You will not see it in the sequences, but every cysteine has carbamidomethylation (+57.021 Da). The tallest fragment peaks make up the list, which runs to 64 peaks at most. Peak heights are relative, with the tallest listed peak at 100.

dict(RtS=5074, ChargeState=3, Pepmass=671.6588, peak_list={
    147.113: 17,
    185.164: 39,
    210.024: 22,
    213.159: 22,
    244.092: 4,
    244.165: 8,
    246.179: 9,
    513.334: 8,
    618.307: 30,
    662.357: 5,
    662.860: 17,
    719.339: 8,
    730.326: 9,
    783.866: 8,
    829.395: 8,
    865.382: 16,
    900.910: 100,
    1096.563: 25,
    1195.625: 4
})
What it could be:
* IVAYESDYRPSNQESVR - 0.90
Calculated mass: 2011.9599 Da | Error: -2.7 ppm | Matched intensity: 62% | Backbone bonds with an ion: 5 of 16 | Precursor neutral mass: 2011.955 Da | Residues whose order the peaks leave open: I1-V2, S6-D7, Y8-R17
Ions assigned:
  618.307 y10++
  719.339 y12++
  783.866 y13++
  865.382 y14++
  900.910 y15++
  213.159 b2+
  185.164 a2+

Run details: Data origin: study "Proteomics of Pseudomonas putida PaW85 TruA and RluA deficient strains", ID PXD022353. Species: Pseudomonas putida KT2440. Experimental condition: strain: PaW85 (KT2440 isogenic); material: whole cells; genotype: wild type; medium: M9 glucose + casamino acids; time: mid-log phase. The protease here was trypsin. Acquisition instrument: LTQ Orbitrap XL.